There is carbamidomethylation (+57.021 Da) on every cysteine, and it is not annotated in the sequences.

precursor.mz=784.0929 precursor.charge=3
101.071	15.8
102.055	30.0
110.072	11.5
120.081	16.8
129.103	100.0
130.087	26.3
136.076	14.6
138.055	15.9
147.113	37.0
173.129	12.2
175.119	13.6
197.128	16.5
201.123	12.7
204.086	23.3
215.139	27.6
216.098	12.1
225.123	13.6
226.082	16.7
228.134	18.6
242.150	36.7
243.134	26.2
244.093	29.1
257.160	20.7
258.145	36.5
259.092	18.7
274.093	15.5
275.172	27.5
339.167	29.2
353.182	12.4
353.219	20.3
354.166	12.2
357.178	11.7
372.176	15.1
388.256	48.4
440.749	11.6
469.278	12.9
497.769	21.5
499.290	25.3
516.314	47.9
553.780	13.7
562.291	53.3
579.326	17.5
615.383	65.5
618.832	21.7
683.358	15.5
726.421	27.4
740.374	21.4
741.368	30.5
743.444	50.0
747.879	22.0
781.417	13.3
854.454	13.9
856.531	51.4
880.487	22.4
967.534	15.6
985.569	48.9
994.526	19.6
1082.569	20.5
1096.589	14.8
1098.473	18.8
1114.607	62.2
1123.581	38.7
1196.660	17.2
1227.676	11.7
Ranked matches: {"IKEHATTVNELEELQVQLQK": "very high, 99%"}
Calculated mass: 2349.2540 Da
Share of listed intensity explained: 84%
Species: Homo sapiens
Precursor neutral mass: 2349.257 Da
Order not shown by the fragments: I1-A5
Fragment assignments: 101.07 -> Q immonium, 102.06 -> E immonium, 110.07 -> H immonium, 129.10 -> y1-H2O, 130.09 -> y1-NH3, 147.11 -> y1, 173.13 -> internal TV-CO, 201.12 -> internal TV, 215.14 -> internal EL-CO, 216.10 -> internal NE-CO, 225.12 -> internal EL-H2O, 226.08 -> internal NE-H2O, 228.13 -> internal QV, 242.15 -> internal LQ, 243.13 -> internal EL, 244.09 -> internal NE, 257.16 -> y2-H2O, 258.15 -> y2-NH3, 259.09 -> internal EE, 275.17 -> y2, 339.17 -> internal NEL-H2O, 353.22 -> b3-H2O, 354.17 -> internal ELE-H2O, 357.18 -> internal NEL, 372.18 -> internal ELE, 388.26 -> y3, 440.75 -> b8(2+), 469.28 -> internal LQVQ, 497.77 -> b9(2+), 499.29 -> y4-NH3, 516.31 -> y4, 553.78 -> b10-NH3(2+), 562.29 -> b10(2+), 579.33 -> b5, 615.38 -> y5, 618.83 -> b11(2+), 683.36 -> b12(2+), 726.42 -> y6-NH3, 743.44 -> y6, 747.88 -> b13(2+), 781.42 -> b7, 856.53 -> y7, 880.49 -> b8, 985.57 -> y8, 994.53 -> b9, 1096.59 -> y9-H2O, 1114.61 -> y9, 1123.58 -> b10, 1227.68 -> y10

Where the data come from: In terms of species, the sample is from Homo sapiens. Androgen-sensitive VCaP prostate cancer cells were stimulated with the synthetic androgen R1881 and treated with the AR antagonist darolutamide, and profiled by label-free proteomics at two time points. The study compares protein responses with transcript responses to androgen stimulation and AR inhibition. Experimental condition: strain: VCaP; material: prostate cancer cell line. Cleaved with trypsin. Spectra were recorded on Q Exactive Plus using HCD fragmentation.